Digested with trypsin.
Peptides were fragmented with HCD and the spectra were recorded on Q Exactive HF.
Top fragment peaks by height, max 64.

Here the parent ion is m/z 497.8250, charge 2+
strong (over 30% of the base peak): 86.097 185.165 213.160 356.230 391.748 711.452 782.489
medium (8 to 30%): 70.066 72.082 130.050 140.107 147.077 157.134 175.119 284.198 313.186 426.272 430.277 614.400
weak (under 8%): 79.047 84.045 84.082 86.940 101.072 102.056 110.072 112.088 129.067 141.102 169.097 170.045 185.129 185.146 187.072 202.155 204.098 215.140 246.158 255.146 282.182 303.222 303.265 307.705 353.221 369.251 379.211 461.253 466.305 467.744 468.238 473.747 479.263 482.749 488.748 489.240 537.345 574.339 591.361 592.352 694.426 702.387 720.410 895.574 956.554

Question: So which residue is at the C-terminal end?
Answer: Arginine, R.

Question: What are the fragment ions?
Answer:
356.230 → y5(2+)
711.452 → y5
185.165 → a2
782.489 → y6
213.160 → b2
86.097 → L/I immonium
391.748 → y6(2+)
72.082 → V immonium
614.400 → y4
70.066 → P immonium
175.119 → y1
430.277 → y3
284.198 → b3
157.134 → int. IA-CO
141.102 → int. AP-CO
282.182 → int. PK[Propionyl]
353.221 → int. APK[Propionyl]
185.129 → int. IA
307.705 → y4(2+)
169.097 → int. AP
246.158 → y2
694.426 → y5-NH3
466.305 → int. PK[Propionyl]K[Propionyl]
112.088 → R-NH3 immonium
369.251 → int. K[Propionyl]K[Propionyl]
895.574 → y7

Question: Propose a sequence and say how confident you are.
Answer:
1) VIAPK[Propionyl]K[Propionyl]AR (confidence 0.90)

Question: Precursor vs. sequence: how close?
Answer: m/z calculated: 497.8240. Resulting error: +2.0 ppm.

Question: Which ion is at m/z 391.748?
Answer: m/z 391.748 is labelled y6(2+), which refers to the last 6 residues (APKKAR), charge 2+.